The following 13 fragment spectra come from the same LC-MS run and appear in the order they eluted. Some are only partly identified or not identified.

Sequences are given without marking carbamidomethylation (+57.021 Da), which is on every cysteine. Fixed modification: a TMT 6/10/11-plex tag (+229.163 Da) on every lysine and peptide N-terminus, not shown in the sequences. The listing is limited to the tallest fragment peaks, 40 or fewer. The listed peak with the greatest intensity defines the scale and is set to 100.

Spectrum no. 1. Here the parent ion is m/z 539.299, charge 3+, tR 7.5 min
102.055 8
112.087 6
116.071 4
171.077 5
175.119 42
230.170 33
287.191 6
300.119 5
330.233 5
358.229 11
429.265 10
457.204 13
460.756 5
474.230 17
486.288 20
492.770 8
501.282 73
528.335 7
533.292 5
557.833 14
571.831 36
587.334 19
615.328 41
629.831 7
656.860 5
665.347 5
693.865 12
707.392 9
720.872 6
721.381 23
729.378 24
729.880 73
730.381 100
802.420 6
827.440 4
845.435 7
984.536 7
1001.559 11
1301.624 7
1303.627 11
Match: GAAGEP(+15.99)GKP(+15.99)GER
Match probability: 0.75
Close rivals: something unlisted (prob. 0.25)
Peak assignments:
102.055 8 immonium E
112.087 6 immonium R-NH3
116.071 4 ?
171.077 5 internal-P(+15.99)G
175.119 42 y1
230.170 33 whole tag
287.191 6 b1
300.119 5 internal-GEP(+15.99)
330.233 5 a2
358.229 11 b2
429.265 10 b3
457.204 13 y4-NH3
460.756 5 ?
474.230 17 y4
486.288 20 b4
492.770 8 y7-NH3++
501.282 73 y7++
528.335 7 internal-P(+15.99)GK
533.292 5 p-H2O+++
557.833 14 ?
571.831 36 b8++
587.334 19 a5
615.328 41 b5
629.831 7 y10++
656.860 5 b10++
665.347 5 y11++
693.865 12 ?
707.392 9 ?
720.872 6 ?
721.381 23 b11++
729.378 24 ?
729.880 73 ?
730.381 100 ?
802.420 6 ?
827.440 4 internal-P(+15.99)GKP(+15.99)GE
845.435 7 ?
984.536 7 y7-NH3
1001.559 11 y7
1301.624 7 ?
1303.627 11 ?

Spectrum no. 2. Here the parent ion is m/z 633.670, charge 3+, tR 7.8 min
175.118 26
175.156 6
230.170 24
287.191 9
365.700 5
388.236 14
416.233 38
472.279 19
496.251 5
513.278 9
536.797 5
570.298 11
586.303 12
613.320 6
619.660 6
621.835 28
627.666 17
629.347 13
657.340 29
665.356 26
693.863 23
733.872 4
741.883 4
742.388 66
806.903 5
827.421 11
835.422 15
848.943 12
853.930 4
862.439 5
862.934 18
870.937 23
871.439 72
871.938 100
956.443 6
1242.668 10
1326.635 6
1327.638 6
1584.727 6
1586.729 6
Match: no peptide assigned

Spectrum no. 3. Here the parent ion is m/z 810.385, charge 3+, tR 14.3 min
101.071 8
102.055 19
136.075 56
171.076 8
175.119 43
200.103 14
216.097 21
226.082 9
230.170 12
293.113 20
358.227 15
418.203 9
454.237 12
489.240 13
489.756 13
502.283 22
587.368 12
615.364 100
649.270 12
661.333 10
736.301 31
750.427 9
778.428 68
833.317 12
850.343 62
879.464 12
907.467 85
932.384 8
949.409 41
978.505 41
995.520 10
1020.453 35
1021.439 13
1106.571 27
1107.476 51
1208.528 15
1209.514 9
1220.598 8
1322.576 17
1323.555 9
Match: QSGLYEAQNTSAVNSCAQDR picked at isotope +1
Match probability: 0.99
Peak assignments:
101.071 8 immonium Q
102.055 19 immonium E
136.075 56 immonium Y
171.076 8 ?
175.119 43 y1
200.103 14 internal-AQ
216.097 21 internal-NT
226.082 9 ?
230.170 12 whole tag
293.113 20 internal-YE
358.227 15 b1
418.203 9 y3
454.237 12 ?
489.240 13 y4
489.756 13 ?
502.283 22 b3
587.368 12 a4
615.364 100 b4
649.270 12 y5
661.333 10 ?
736.301 31 y6
750.427 9 a5
778.428 68 b5
833.317 12 y7-NH3
850.343 62 y7
879.464 12 ?
907.467 85 b6
932.384 8 y8-NH3
949.409 41 y8
978.505 41 b7
995.520 10 ?
1020.453 35 y9
1021.439 13 ?
1106.571 27 b8
1107.476 51 y10
1208.528 15 y11
1209.514 9 ?
1220.598 8 b9
1322.576 17 y12
1323.555 9 ?

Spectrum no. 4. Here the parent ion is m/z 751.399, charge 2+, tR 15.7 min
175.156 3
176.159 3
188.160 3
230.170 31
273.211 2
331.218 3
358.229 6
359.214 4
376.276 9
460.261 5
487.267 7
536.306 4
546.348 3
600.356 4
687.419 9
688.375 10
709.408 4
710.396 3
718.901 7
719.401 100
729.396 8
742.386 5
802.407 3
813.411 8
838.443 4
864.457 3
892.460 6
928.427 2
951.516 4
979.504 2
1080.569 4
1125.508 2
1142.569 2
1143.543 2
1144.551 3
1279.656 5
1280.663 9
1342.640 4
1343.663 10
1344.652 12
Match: ETIDNYCK picked at isotope +1
Match probability: 0.90
Peak assignments:
175.156 3 ?
176.159 3 ?
188.160 3 ?
230.170 31 whole tag
273.211 2 ?
331.218 3 a1
358.229 6 ?
359.214 4 b1
376.276 9 y1
460.261 5 b2
487.267 7 ?
536.306 4 y2
546.348 3 ?
600.356 4 ?
687.419 9 ?
688.375 10 b4
709.408 4 ?
710.396 3 ?
718.901 7 ?
719.401 100 ?
729.396 8 ?
742.386 5 p-NH3++
802.407 3 b5
813.411 8 y4
838.443 4 ?
864.457 3 ?
892.460 6 ?
928.427 2 y5
951.516 4 ?
979.504 2 ?
1080.569 4 ?
1125.508 2 b7
1142.569 2 y7
1143.543 2 ?
1144.551 3 ?
1279.656 5 ?
1280.663 9 ?
1342.640 4 ?
1343.663 10 ?
1344.652 12 ?

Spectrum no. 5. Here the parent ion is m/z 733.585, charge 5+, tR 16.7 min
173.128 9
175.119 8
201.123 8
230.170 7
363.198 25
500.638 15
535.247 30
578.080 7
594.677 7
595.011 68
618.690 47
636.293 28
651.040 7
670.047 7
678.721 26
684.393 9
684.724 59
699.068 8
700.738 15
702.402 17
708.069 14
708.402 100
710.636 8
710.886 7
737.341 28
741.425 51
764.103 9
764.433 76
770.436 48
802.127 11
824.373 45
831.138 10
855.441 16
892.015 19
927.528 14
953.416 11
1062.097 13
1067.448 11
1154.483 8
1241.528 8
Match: EEKPAEKPADAPTAVSLSSNESTTGDTSR picked at isotope +1
Match probability: 0.99
Peak assignments:
173.128 9 internal-SL-CO
175.119 8 y1
201.123 8 internal-SL
230.170 7 whole tag
363.198 25 y3
500.638 15 b7+++
535.247 30 y5
578.080 7 ?
594.677 7 ?
595.011 68 b10+++
618.690 47 b11+++
636.293 28 y6
651.040 7 b12+++
670.047 7 ?
678.721 26 ?
684.393 9 ?
684.724 59 b13+++
699.068 8 ?
700.738 15 ?
702.402 17 ?
708.069 14 ?
708.402 100 b14+++
710.636 8 ?
710.886 7 ?
737.341 28 y7
741.425 51 b15+++
764.103 9 ?
764.433 76 ?
770.436 48 b16+++
802.127 11 ?
824.373 45 y8
831.138 10 ?
855.441 16 ?
892.015 19 b10++
927.528 14 b11++
953.416 11 y9
1062.097 13 b14++
1067.448 11 ?
1154.483 8 y11
1241.528 8 y12

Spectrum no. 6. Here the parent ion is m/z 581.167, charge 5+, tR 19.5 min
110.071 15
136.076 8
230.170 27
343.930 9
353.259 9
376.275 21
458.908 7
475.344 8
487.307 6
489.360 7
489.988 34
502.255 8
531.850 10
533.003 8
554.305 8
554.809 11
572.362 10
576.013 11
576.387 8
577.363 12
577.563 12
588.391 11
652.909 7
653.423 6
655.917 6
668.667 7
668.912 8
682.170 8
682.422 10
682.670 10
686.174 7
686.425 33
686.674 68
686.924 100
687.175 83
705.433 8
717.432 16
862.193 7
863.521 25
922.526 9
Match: LKKPPTDEEIKETVK picked at isotope +1
Match probability: 0.99
Peak assignments:
110.071 15 ?
136.076 8 ?
230.170 27 whole tag
343.930 9 ?
353.259 9 b3+++
376.275 21 y1
458.908 7 ?
475.344 8 y2
487.307 6 ?
489.360 7 ?
489.988 34 b7+++
502.255 8 ?
531.850 10 y5++
533.003 8 b8+++
554.305 8 ?
554.809 11 ?
572.362 10 ?
576.013 11 b9+++
576.387 8 y3
577.363 12 p-H2O^5
577.563 12 p-NH3^5
588.391 11 y6++
652.909 7 y7++
653.423 6 ?
655.917 6 ?
668.667 7 ?
668.912 8 ?
682.170 8 ?
682.422 10 ?
682.670 10 ?
686.174 7 ?
686.425 33 ?
686.674 68 ?
686.924 100 ?
687.175 83 ?
705.433 8 y4
717.432 16 y8++
862.193 7 ?
863.521 25 b9++
922.526 9 y12++

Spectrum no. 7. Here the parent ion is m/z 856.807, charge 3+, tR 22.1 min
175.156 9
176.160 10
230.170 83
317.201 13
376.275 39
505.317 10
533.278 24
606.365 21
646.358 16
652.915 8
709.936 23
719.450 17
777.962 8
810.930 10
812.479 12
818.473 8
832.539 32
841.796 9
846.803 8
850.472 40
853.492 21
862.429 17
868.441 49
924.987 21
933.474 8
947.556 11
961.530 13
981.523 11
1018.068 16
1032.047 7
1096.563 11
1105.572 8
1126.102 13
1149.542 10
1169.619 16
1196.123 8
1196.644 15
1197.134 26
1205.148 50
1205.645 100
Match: SSELSEASENKDLLTEK picked at isotope +1
Match probability: 0.99
Peak assignments:
175.156 9 ?
176.160 10 ?
230.170 83 whole tag
317.201 13 b1
376.275 39 y1
505.317 10 y2
533.278 24 b3
606.365 21 y3
646.358 16 b4
652.915 8 y7++
709.936 23 y8++
719.450 17 y4
777.962 8 ?
810.930 10 b11++
812.479 12 ?
818.473 8 ?
832.539 32 y5
841.796 9 ?
846.803 8 ?
850.472 40 p-H2O+++
853.492 21 y11++
862.429 17 b6
868.441 49 b12++
924.987 21 b13++
933.474 8 b7
947.556 11 y6
961.530 13 y13++
981.523 11 b14++
1018.068 16 y14++
1032.047 7 b15++
1096.563 11 b16++
1105.572 8 ?
1126.102 13 y16++
1149.542 10 b9
1169.619 16 ?
1196.123 8 ?
1196.644 15 ?
1197.134 26 ?
1205.148 50 ?
1205.645 100 ?

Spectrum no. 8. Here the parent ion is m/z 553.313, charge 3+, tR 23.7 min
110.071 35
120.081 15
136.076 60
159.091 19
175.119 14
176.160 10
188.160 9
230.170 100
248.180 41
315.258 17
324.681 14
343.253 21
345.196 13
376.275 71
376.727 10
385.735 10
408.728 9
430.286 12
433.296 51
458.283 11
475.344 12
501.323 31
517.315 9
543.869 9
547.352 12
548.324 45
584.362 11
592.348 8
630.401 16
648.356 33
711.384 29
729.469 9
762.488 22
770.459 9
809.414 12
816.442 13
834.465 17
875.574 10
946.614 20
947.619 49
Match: TLGM(+15.99)VSIYN(+0.98)GK
Match probability: 0.98
Peak assignments:
110.071 35 ?
120.081 15 ?
136.076 60 immonium Y
159.091 19 ?
175.119 14 ?
176.160 10 ?
188.160 9 ?
230.170 100 whole tag
248.180 41 ?
315.258 17 ?
324.681 14 ?
343.253 21 ?
345.196 13 ?
376.275 71 y1
376.727 10 ?
385.735 10 ?
408.728 9 ?
430.286 12 ?
433.296 51 y2
458.283 11 ?
475.344 12 ?
501.323 31 b3
517.315 9 ?
543.869 9 ?
547.352 12 ?
548.324 45 y3
584.362 11 b4-CH4SO
592.348 8 ?
630.401 16 ?
648.356 33 b4
711.384 29 y4
729.469 9 ?
762.488 22 ?
770.459 9 b6-CH4SO
809.414 12 ?
816.442 13 b6-H2O
834.465 17 b6
875.574 10 ?
946.614 20 ?
947.619 49 ?

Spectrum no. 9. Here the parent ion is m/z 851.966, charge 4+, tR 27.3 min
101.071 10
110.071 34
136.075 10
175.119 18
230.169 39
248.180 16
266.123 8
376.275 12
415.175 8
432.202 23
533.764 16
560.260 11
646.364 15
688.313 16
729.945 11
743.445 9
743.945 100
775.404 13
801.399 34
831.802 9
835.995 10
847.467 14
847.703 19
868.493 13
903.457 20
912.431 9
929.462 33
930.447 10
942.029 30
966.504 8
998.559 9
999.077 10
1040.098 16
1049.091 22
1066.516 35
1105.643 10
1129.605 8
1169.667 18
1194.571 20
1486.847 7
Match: ESSLEQILKPSPDLTIQHQLQQPCR picked at isotope +1
Match probability: 0.99
Peak assignments:
101.071 10 immonium Q
110.071 34 immonium H
136.075 10 ?
175.119 18 y1
230.169 39 whole tag
248.180 16 ?
266.123 8 internal-QH
376.275 12 ?
415.175 8 y3-NH3
432.202 23 y3
533.764 16 y8++
560.260 11 y4
646.364 15 b4
688.313 16 y5
729.945 11 ?
743.445 9 ?
743.945 100 b9++
775.404 13 b5
801.399 34 y6
831.802 9 ?
835.995 10 b11++
847.467 14 p-NH3++++
847.703 19 ?
868.493 13 b19+++
903.457 20 b6
912.431 9 y7-NH3
929.462 33 y7
930.447 10 ?
942.029 30 b13++
966.504 8 ?
998.559 9 b14++
999.077 10 ?
1040.098 16 b15-H2O++
1049.091 22 b15++
1066.516 35 y8
1105.643 10 b16++
1129.605 8 y17-NH3++
1169.667 18 b17++
1194.571 20 y9
1486.847 7 b22++

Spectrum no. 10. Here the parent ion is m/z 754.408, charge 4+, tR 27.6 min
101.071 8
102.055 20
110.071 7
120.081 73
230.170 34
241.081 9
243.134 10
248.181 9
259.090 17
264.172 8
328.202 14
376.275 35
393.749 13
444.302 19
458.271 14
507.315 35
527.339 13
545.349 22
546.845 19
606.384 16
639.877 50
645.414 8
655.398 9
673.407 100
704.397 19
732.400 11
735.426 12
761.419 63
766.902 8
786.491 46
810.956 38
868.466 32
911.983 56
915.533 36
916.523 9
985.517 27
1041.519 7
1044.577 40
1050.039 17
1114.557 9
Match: TITQIEEFSDVNEGEKEVMK picked at isotope +1
Match probability: 0.99
Peak assignments:
101.071 8 immonium Q
102.055 20 immonium E
110.071 7 ?
120.081 73 immonium F
230.170 34 whole tag
241.081 9 internal-EE-H2O
243.134 10 internal-IE
248.181 9 ?
259.090 17 internal-EE
264.172 8 ?
328.202 14 ?
376.275 35 y1
393.749 13 ?
444.302 19 b2
458.271 14 ?
507.315 35 y2
527.339 13 b3-H2O
545.349 22 b3
546.845 19 y5++
606.384 16 y3
639.877 50 y7++
645.414 8 a4
655.398 9 b4-H2O
673.407 100 b4
704.397 19 y8++
732.400 11 ?
735.426 12 y4
761.419 63 y9++
766.902 8 ?
786.491 46 b5
810.956 38 y10++
868.466 32 y11++
911.983 56 y12++
915.533 36 b6
916.523 9 ?
985.517 27 y13++
1041.519 7 y14-NH3++
1044.577 40 b7
1050.039 17 y14++
1114.557 9 y15++

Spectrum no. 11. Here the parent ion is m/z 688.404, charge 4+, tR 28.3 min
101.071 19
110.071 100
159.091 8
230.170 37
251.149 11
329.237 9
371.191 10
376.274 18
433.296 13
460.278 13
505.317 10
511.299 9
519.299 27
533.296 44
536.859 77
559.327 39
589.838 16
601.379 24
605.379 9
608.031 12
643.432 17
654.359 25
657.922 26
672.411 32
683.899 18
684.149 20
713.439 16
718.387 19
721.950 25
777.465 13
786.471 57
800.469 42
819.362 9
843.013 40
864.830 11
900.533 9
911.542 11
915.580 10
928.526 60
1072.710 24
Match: LSELQQHLEQLEPIKEK picked at isotope +1
Match probability: 0.90
Peak assignments:
101.071 19 immonium Q
110.071 100 immonium H
159.091 8 ?
230.170 37 whole tag
251.149 11 internal-HL
329.237 9 ?
371.191 10 internal-ELQ
376.274 18 y1
433.296 13 ?
460.278 13 ?
505.317 10 y2
511.299 9 ?
519.299 27 ?
533.296 44 b7++
536.859 77 y5++
559.327 39 b3
589.838 16 b8++
601.379 24 y6++
605.379 9 ?
608.031 12 y11+++
643.432 17 ?
654.359 25 b9++
657.922 26 y7++
672.411 32 b4
683.899 18 p-NH3++++
684.149 20 p-NH3++++ M+1
713.439 16 y8-NH3++
718.387 19 b10++
721.950 25 y8++
777.465 13 y9-H2O++
786.471 57 y9++
800.469 42 b5
819.362 9 ?
843.013 40 y10++
864.830 11 ?
900.533 9 a6
911.542 11 y11++
915.580 10 ?
928.526 60 b6
1072.710 24 y5

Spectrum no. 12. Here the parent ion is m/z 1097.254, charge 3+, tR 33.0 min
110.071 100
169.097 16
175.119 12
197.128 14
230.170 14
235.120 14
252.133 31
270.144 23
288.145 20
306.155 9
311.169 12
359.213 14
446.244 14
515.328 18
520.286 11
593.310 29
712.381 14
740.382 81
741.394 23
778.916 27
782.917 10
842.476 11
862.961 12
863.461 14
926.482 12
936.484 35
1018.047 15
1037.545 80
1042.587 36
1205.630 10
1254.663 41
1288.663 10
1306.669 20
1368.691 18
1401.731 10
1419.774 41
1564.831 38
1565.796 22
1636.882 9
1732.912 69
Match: ESFFPVTPATLHPAPVNPDTVTPENLLR picked at isotope +1
Match probability: 0.99
Peak assignments:
110.071 100 immonium H
169.097 16 internal-PA
175.119 12 y1
197.128 14 internal-PV
230.170 14 whole tag
235.120 14 internal-HP
252.133 31 internal-TPA-H2O
270.144 23 internal-TPA
288.145 20 ?
306.155 9 internal-HPA
311.169 12 internal-PVN
359.213 14 b1
446.244 14 b2
515.328 18 y4
520.286 11 internal-PATLH
593.310 29 b3
712.381 14 a4
740.382 81 b4
741.394 23 ?
778.916 27 b12++
782.917 10 y14++
842.476 11 y7
862.961 12 b14++
863.461 14 b14++ M+1
926.482 12 y17-H2O++
936.484 35 ?
1018.047 15 b17++
1037.545 80 b7
1042.587 36 y9
1205.630 10 b9
1254.663 41 y11
1288.663 10 b10-H2O
1306.669 20 b10
1368.691 18 y12
1401.731 10 ?
1419.774 41 b11
1564.831 38 y14
1565.796 22 ?
1636.882 9 ?
1732.912 69 y16

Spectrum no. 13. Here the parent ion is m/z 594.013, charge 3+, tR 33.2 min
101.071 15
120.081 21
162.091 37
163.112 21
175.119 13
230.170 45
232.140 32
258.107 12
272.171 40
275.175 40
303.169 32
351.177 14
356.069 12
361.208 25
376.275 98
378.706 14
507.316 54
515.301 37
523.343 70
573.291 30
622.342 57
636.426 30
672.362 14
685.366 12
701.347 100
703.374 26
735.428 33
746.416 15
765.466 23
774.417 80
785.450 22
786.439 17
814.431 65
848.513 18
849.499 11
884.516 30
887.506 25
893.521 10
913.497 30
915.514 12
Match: MPDQLVILDM(+15.99)K picked at isotope +3
Match probability: 0.90
Peak assignments:
101.071 15 immonium Q
120.081 21 ?
162.091 37 ?
163.112 21 ?
175.119 13 ?
230.170 45 whole tag
232.140 32 ?
258.107 12 ?
272.171 40 ?
275.175 40 ?
303.169 32 ?
351.177 14 ?
356.069 12 ?
361.208 25 b1
376.275 98 y1
378.706 14 ?
507.316 54 ?
515.301 37 ?
523.343 70 ?
573.291 30 b3
622.342 57 ?
636.426 30 ?
672.362 14 ?
685.366 12 ?
701.347 100 b4
703.374 26 ?
735.428 33 ?
746.416 15 ?
765.466 23 ?
774.417 80 ?
785.450 22 ?
786.439 17 a5
814.431 65 b5
848.513 18 ?
849.499 11 ?
884.516 30 ?
887.506 25 ?
893.521 10 ?
913.497 30 b6
915.514 12 ?

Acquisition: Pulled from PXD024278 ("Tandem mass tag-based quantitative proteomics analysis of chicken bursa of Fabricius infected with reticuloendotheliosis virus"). The biological material was derived from Gallus gallus. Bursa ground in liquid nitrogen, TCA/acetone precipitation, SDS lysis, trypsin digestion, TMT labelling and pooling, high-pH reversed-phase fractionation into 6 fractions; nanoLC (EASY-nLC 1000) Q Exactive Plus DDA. Conditions of this sample: strain: specific-pathogen-free chicken; material: bursa of Fabricius; fraction: 5. Enzymatic digestion was performed using trypsin. MS2 spectra: HCD, acquired on Q Exactive Plus.